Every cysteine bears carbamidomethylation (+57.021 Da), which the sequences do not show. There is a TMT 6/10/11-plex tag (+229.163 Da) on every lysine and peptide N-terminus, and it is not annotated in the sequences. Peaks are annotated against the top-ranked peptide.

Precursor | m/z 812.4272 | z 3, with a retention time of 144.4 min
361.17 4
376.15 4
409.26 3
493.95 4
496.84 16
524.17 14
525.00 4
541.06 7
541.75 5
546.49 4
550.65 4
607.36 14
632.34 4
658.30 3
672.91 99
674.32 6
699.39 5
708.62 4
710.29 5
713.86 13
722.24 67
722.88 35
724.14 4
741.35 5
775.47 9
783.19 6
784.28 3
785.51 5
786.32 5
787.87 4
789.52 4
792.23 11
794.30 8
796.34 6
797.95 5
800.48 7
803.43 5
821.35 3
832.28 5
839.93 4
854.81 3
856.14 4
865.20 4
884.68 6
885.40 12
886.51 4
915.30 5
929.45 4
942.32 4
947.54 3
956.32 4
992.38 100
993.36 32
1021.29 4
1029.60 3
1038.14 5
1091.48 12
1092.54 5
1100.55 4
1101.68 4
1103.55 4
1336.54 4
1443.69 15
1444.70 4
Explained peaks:
361.17,y3
496.84,y9^2+
524.17,y4
525.00,y4 isotope
607.36,b10^2+
672.91,b11^2+
710.29,y6
713.86,b12-H2O^2+ or b12-NH3^2+
722.24,b12^2+
786.32,b6
885.40,b7
886.51,b7 isotope
992.38,y9
993.36,y9 isotope
1038.14,b18^2+
1091.48,y10
1092.54,y10 isotope
1336.54,y12
1443.69,b12
1444.70,b12 isotope
Top candidate: GAEDALVTLNMVPGQSVYGER
P(correct): 90%
Modified residues: only the fixed ones
Calculated monoisotopic mass: 2434.2365 Da
Share of listed intensity explained: 65%
Cleavages seen: 9 of 20
Protein: RNA 2'-O-methyltransferase FBLL1 (FBLL1, A6NHQ2)
Location: 113-133
Stretches of unproven order: G1-L6, T8-L9, P13-Q15, S16-V17, G19-R21

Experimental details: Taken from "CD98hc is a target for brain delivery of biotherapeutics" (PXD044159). The sample is from Homo sapiens. Digestion: trypsin. Which instrument and fragmentation? Orbitrap Fusion and CID. Low-resolution MS/MS; allow 0.5 m/z on fragment masses.